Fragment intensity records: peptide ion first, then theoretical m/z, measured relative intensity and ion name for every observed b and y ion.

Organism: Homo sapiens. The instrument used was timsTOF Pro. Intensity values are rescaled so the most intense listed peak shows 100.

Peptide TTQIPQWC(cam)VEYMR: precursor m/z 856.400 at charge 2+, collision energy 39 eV
331.161  68 [b3]
444.245  80 [b4]
469.223  100 [y3]
697.334  64 [y5]
855.436  85 [b7]
1043.444  97 [y7]
1114.535  16 [b9]
1268.555  62 [y9]
1381.639  58 [y10]

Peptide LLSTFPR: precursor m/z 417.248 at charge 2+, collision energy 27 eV
314.207  34 [b3]
419.240  50 [y3]
520.288  14 [y4]
607.320  100 [y5]
659.376  19 [b6]
720.404  33 [y6]

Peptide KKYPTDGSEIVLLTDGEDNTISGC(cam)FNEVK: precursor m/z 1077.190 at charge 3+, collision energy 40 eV
246.181  20 [y2]
420.261  36 [b3]
489.267  10 [y4]
503.746  31 [b9(2+)]
609.822  31 [b11(2+)]
618.361  45 [b5]
636.335  17 [y5]
666.364  78 [b12(2+)]
722.906  49 [b13(2+)]
733.388  77 [b6]
773.430  33 [b14(2+)]
785.346  9 [y14(2+)]
790.409  19 [b7]
796.366  19 [y6]
830.943  61 [b15(2+)]
853.387  41 [y7]
859.454  37 [b16(2+)]
877.441  26 [b8]
893.383  26 [y16(2+)]
923.975  28 [b17(2+)]
940.419  100 [y8]
949.925  33 [y17(2+)]
981.489  49 [b18(2+)]
1006.467  42 [y18(2+)]
1006.484  24 [b9]
1038.510  25 [b19(2+)]
1053.503  60 [y9]
1056.002  17 [y19(2+)]
1089.034  33 [b20(2+)]
1119.568  26 [b10]
1145.576  65 [b21(2+)]
1154.551  23 [y10]
1189.092  68 [b22(2+)]
1218.636  23 [b11]
1249.092  35 [y23(2+)]
1268.594  20 [y11]
1371.152  32 [b25(2+)]
1383.621  3 [y12]
1428.174  27 [b26(2+)]
1444.805  27 [b13]
1551.235  25 [y28(2+)]
1569.685  3 [y14]
1660.879  30 [b15]